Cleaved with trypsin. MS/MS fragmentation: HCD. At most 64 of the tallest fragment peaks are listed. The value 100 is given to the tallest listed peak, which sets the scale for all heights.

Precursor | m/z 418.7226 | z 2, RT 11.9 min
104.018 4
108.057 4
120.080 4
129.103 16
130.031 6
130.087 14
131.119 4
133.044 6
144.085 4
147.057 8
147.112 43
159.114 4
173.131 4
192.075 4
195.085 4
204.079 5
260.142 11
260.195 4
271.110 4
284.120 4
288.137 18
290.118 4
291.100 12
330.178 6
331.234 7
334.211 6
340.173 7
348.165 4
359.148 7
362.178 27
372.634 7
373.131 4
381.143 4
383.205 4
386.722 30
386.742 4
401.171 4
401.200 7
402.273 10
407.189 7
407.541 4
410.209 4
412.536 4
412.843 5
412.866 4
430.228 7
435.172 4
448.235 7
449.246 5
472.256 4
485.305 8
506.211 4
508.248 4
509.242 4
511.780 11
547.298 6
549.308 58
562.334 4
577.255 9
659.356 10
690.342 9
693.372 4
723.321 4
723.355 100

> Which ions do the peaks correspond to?
147.112 y1
260.195 y2
331.234 y3
402.273 y4
549.308 y5
723.355 y6
362.178 y6(2+)
288.137 b2
435.172 b3
506.211 b4
577.255 b5
690.342 b6
129.103 y1-H2O
130.087 y1-NH3
485.305 y5-CH4SO
659.356 y6-CH4SO
260.142 a2
386.722 p-CH4SO(2+)
410.209 p-NH3(2+)
290.118 int. M[Oxidation]AA

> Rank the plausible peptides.
LC[Propionamide]M[Oxidation]AALK (prob. 90%)